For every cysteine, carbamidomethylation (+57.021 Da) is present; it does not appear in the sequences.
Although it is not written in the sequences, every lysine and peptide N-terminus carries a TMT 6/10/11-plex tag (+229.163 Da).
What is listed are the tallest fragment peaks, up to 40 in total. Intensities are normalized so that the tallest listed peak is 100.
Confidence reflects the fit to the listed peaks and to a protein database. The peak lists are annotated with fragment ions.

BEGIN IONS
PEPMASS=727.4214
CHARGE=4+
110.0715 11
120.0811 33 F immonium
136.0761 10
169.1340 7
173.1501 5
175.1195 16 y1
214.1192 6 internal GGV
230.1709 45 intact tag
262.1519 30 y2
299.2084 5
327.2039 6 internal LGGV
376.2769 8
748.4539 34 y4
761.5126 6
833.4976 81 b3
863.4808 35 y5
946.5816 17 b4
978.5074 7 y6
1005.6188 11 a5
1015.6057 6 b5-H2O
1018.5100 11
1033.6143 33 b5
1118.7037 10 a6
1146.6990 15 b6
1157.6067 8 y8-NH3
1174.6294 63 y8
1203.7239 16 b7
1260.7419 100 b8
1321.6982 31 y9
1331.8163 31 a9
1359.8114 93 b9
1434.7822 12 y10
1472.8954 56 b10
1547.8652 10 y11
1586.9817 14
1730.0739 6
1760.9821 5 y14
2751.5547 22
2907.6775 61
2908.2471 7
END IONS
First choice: MKDLSLGGVLLFPVDDKESR
Assignment confidence: 99%
Precursor error: +0.3 ppm
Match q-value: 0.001
From protein: Chromodomain-helicase-DNA-binding protein 1-like (CHD1L, Q86WJ1)

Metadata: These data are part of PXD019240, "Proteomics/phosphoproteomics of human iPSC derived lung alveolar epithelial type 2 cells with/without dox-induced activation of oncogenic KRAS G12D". Origin (species): Homo sapiens. Experimental condition: strain: iPSC line with NKX2-1 GFP and SFTPC tdTomato reporters; material: iPSC-derived alveolar epithelial type 2 cells; genotype: doxycycline-inducible KRAS G12D in AAVS1; extract: whole proteome; tmt mix: doxycycline vs vehicle. Proteins were digested with trypsin. What were the spectra measured on? Q Exactive HF-X. The software merged each recognised isotope cluster into one peak at charge 1.